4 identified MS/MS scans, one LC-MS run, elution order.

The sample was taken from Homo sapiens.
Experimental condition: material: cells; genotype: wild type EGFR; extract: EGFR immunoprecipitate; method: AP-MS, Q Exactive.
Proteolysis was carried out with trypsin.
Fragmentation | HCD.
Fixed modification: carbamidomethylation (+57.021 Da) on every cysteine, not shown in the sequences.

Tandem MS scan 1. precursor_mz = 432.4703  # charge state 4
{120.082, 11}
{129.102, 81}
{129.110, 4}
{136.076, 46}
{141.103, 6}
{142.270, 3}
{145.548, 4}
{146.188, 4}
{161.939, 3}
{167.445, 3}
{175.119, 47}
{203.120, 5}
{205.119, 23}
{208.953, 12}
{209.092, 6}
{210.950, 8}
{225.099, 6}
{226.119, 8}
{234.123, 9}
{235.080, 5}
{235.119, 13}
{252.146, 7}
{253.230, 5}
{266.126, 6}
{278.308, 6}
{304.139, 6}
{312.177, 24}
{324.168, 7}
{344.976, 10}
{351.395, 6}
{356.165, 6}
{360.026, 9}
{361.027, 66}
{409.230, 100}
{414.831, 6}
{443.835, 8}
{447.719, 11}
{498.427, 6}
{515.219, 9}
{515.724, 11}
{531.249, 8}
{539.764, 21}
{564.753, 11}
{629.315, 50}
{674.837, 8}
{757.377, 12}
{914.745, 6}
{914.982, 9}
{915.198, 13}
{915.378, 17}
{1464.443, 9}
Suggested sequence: KNFMKPSHQGYPHR, probability 0.99
Mods: none; Bonds covered: 7 of 13; Observed mass: 1725.852 Da; Residues whose order the peaks leave open: K1-K5, P6-S7, G10-Y11
Ions assigned:
  175.12 y1 +R
  312.18 y2 +H
  409.23 y3 +P
  205.12 y3++
  629.32 y5 +GY
  757.38 y6 +Q
  447.72 y7++ +H
  539.76 y9++ +PS
  324.17 b8+++
  531.25 y9-NH3++
  226.12 b2-NH3
  225.10 internal SH
  235.12 internal PH
  266.13 internal HQ
  120.08 Imm-F
  136.08 Imm-Y

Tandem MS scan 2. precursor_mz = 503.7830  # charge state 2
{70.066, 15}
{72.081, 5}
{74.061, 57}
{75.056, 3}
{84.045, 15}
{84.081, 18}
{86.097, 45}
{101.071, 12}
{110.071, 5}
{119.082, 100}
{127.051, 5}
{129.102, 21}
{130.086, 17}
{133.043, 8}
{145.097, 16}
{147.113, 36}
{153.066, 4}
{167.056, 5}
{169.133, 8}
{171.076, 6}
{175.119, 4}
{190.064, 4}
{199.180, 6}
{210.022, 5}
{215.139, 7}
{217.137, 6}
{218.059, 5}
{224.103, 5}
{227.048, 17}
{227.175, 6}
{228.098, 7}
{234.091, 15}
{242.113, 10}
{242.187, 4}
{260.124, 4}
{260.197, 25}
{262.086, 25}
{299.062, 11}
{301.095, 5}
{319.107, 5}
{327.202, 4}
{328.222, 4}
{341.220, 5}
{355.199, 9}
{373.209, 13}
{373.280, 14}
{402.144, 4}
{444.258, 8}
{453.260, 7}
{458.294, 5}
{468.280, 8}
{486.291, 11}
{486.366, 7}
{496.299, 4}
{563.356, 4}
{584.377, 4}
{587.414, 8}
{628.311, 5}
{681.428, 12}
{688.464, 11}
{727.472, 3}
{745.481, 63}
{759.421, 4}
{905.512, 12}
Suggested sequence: TCGTTLLLK, probability 0.99
Mods: only the fixed ones; Bonds covered: 8 of 8; Observed mass: 1005.551 Da; Residues whose order the peaks leave open: none
Ions assigned:
  147.11 y1 +K
  260.20 y2 +L
  373.28 y3 +L
  486.37 y4 +L
  587.41 y5 +T
  688.46 y6 +T
  745.48 y7 +G
  905.51 y8 +C
  453.26 y8++
  262.09 b2 +TC
  319.11 b3 +G
  129.10 y1-H2O
  130.09 y1-NH3
  242.19 y2-H2O
  727.47 y7-H2O
  444.26 y8-H2O++
  301.10 b3-H2O
  402.14 b4-H2O
  74.06 a1
  234.09 a2
  190.06 internal CG-CO
  199.18 internal LL-CO
  215.14 internal TL
  218.06 internal CG
  227.18 internal LL
  242.11 internal GTT-H2O
  260.12 internal GTT
  328.22 internal TLL
  373.21 internal GTTL
  84.08 Imm-K-NH3
  86.10 Imm-L/I
  133.04 Imm-C(cam)

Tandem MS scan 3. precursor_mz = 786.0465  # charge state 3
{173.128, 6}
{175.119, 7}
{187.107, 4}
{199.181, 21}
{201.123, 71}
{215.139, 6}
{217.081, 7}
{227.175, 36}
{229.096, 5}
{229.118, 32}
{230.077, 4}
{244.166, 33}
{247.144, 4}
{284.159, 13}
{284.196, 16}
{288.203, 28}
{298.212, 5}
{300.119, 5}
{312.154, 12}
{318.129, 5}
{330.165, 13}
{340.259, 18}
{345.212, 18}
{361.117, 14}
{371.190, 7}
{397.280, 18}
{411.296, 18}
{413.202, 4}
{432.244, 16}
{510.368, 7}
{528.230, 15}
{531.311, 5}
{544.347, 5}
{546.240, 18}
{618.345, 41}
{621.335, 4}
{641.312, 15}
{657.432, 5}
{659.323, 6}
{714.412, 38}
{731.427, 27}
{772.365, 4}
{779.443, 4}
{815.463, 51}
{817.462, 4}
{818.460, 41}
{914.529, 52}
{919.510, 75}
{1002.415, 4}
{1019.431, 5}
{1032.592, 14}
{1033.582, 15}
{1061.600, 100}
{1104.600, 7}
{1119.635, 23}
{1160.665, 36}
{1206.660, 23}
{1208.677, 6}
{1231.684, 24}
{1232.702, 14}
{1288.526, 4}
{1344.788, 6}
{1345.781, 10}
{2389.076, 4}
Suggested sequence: DLTDTLMDNMSSLTSLSVSTPK, probability 0.99
Mods: none; Bonds covered: 15 of 21; Observed mass: 2355.118 Da; Residues whose order the peaks leave open: D1-L2, D4-T5, M7-N9, P21-K22
Ions assigned:
  244.17 y2 +PK
  345.21 y3 +T
  432.24 y4 +S
  531.31 y5 +V
  618.35 y6 +S
  731.43 y7 +L
  818.46 y8 +S
  919.51 y9 +T
  1032.59 y10 +L
  1206.66 y12 +SS
  229.12 b2 +DL
  330.17 b3 +T
  546.24 b5 +DT
  659.32 b6 +L
  1019.43 b9 +MDN
  312.15 b3-H2O
  528.23 b5-H2O
  641.31 b6-H2O
  1002.42 b9-NH3
  201.12 a2
  187.11 internal SV
  215.14 internal LT
  217.08 internal TD
  230.08 internal DN
  300.12 internal TDT-H2O
  318.13 internal TDT
  361.12 internal MDN
Looks chimeric with: LLLAVFVTPLTDLR/2 at m/z 785.98, with y1 175.12, b2 227.18, y2 288.20, b3 340.26, b4 411.30, b5 510.37, b6 657.43, y6 714.41, y7 815.46, y8 914.53, y9 1061.60, y10 1160.67, y12 1344.79

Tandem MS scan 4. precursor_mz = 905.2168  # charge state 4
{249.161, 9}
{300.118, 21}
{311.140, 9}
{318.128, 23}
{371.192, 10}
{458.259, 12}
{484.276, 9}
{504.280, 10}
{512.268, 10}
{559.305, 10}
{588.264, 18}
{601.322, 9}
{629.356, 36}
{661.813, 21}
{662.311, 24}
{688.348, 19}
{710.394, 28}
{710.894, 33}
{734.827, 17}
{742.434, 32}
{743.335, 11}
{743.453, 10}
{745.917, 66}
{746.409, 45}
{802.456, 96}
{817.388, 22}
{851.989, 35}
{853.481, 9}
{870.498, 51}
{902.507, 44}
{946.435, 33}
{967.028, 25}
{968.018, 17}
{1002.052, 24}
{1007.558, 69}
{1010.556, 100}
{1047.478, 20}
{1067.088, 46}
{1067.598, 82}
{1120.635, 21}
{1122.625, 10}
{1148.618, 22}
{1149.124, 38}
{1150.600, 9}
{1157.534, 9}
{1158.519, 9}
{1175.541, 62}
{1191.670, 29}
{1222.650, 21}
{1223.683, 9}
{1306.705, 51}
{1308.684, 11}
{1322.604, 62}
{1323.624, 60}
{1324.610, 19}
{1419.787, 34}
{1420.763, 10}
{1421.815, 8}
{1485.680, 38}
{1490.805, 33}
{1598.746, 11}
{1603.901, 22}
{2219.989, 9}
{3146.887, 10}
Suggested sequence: KDTLTEEETQFYISETVLAIDAIHQLGFIHR, probability 0.99
Mods: none; Bonds covered: 23 of 30; Observed mass: 3616.838 Da; Residues whose order the peaks leave open: K1-L4, G27-R31
Ions assigned:
  629.36 y5
  742.43 y6 +L
  870.50 y7 +Q
  1007.56 y8 +H
  504.28 y8++
  1120.64 y9 +I
  1191.67 y10 +A
  1306.71 y11 +D
  1419.79 y12 +I
  710.39 y12++
  1490.81 y13 +A
  745.92 y13++
  1603.90 y14 +L
  802.46 y14++
  851.99 y15++ +V
  902.51 y16++ +T
  967.03 y17++ +E
  1010.56 y18++ +S
  1067.09 y19++ +I
  1148.62 y20++ +Y
  458.26 b4
  559.31 b5 +T
  688.35 b6 +E
  817.39 b7 +E
  946.44 b8 +E
  1047.48 b9 +T
  1175.54 b10 +Q
  588.26 b10++
  1322.60 b11 +F
  661.81 b11++
  1485.68 b12 +Y
  743.34 b12++
  1598.75 b13 +I
  853.48 y7-NH3
  1002.05 y18-NH3++
  1157.53 b10-H2O
  1158.52 b10-NH3
  734.83 b12-NH3++
  300.12 internal SET-H2O
  311.14 internal FY
  318.13 internal SET
  371.19 internal AIDA
  662.31 b11++ iso1
  710.89 y12++ iso1
  1067.60 y19++ iso1
  1149.12 y20++ iso1